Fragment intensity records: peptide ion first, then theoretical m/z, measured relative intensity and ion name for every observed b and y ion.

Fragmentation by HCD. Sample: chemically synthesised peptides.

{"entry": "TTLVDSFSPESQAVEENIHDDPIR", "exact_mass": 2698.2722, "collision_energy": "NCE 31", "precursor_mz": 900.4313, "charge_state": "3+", "mz": [385.2558, 924.9398, 316.1867, 1237.5808, 752.3686, 968.4557, 203.1026, 500.2827, 1407.6863, 1336.6492, 1143.0194, 615.3097, 979.4955, 1108.5382, 811.8921, 415.2551, 1192.5537, 1085.5060, 175.1190, 1041.9900, 865.4526, 1622.7769, 530.2820, 1848.8722, 617.3141, 1535.7449, 876.4134, 1042.9922, 704.3468, 668.8282, 619.2940, 1249.0957, 1077.5099, 851.4146, 768.3761, 764.3825, 490.2514, 376.6879, 1751.8195, 1164.5419, 554.7727], "abundance": [100, 70, 42, 35, 33, 33, 32, 26, 21, 21, 20, 19, 15, 14, 12, 12, 10, 10, 10, 9, 9, 7, 6, 6, 6, 6, 4, 3, 3, 3, 3, 3, 3, 2, 2, 2, 2, 2, 2, 1, 1], "annotation": ["y(3)", "y(16) 2+", "b(3)", "y(10)", "y(6)", "y(17) 2+", "b(2)", "y(4)", "y(12)", "y(11)", "y(20) 2+", "y(5)", "y(8)", "y(9)", "y(14) 2+", "b(4)", "y(21) 2+", "y(19) 2+", "y(1)", "y(18) 2+", "y(7)", "y(14)", "b(5)", "y(16)", "b(6)", "y(13)", "y(15) 2+", "b(19) 2+", "y(12) 2+", "y(11) 2+", "y(10) 2+", "y(22) 2+", "b(10)", "b(8)", "y(13) 2+", "b(7)", "y(8) 2+", "y(6) 2+", "y(15)", "b(11)", "y(9) 2+"]}

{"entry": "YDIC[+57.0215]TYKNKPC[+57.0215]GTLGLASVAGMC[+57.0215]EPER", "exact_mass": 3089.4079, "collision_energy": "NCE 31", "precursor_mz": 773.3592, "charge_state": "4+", "mz": [878.3495, 949.3866, 690.2875, 401.2143, 886.4108, 821.3281, 942.9528, 530.2569, 1021.9874, 175.1190, 279.0975, 978.4713, 345.6474, 475.1969, 392.1816, 411.1677, 681.6606, 552.2123, 857.9000, 1071.5216, 816.3232, 1048.4551, 653.2599, 591.2762, 1186.5562, 801.3580, 439.6784, 652.6500, 628.9709, 304.1616, 568.2472, 524.7311, 738.3625], "abundance": [100, 67, 53, 34, 27, 21, 20, 19, 17, 12, 11, 10, 10, 9, 9, 8, 7, 6, 5, 5, 4, 4, 4, 3, 3, 3, 2, 2, 2, 1, 1, 1, 1], "annotation": ["y(7)", "y(8)", "y(5)", "y(3)", "b(15) 2+", "y(6)", "b(16) 2+", "y(4)", "b(18) 2+", "y(1)", "b(2)", "b(17) 2+", "y(5) 2+", "y(8) 2+", "b(3)", "y(6) 2+", "b(18) 3+", "b(4)", "b(14) 2+", "b(19) 2+", "b(6)", "y(9)", "b(5)", "b(15) 3+", "b(9)", "b(13) 2+", "y(7) 2+", "b(17) 3+", "b(16) 3+", "y(2)", "y(10) 2+", "y(9) 2+", "b(20) 3+"]}

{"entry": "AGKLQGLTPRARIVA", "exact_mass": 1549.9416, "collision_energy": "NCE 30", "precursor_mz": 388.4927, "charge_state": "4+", "mz": [647.9013, 591.3593, 527.3300, 493.9755, 442.2773, 474.9683, 391.7534, 498.8193, 129.0659, 257.1608], "abundance": [100, 63, 49, 25, 12, 7, 7, 5, 3, 3], "annotation": ["y(12) 2+", "y(11) 2+", "y(10) 2+", "y(14) 3+", "y(8) 2+", "y(13) 3+", "y(7) 2+", "y(9) 2+", "b(2)", "b(3)"]}

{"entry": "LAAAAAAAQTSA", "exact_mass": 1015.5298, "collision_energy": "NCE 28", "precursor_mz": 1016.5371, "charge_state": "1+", "mz": [540.3140, 469.2769, 611.3511, 398.2398, 739.4097, 840.4574, 327.2027, 406.1932, 619.3046, 256.1656, 548.2675, 690.3417, 477.2303, 278.1347, 927.4894, 761.3788, 832.4159, 185.1284, 177.0870], "abundance": [100, 84, 51, 43, 23, 18, 18, 7, 7, 6, 5, 4, 3, 3, 2, 2, 1, 1, 1], "annotation": ["b(7)", "b(6)", "b(8)", "b(5)", "b(9)", "b(10)", "b(4)", "y(4)", "y(7)", "b(3)", "y(6)", "y(8)", "y(5)", "y(3)", "b(11)", "y(9)", "y(10)", "b(2)", "y(2)"]}

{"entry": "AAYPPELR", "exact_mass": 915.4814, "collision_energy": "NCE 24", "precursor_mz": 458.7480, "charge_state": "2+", "mz": [611.3511, 306.1792, 387.7109, 514.2984, 774.4145, 306.1448, 175.1190, 288.2030, 143.0815, 417.2456, 257.6528], "abundance": [100, 97, 31, 30, 15, 12, 9, 9, 6, 3, 2], "annotation": ["y(5)", "y(5) 2+", "y(6) 2+", "y(4)", "y(6)", "b(3)", "y(1)", "y(2)", "b(2)", "y(3)", "y(4) 2+"]}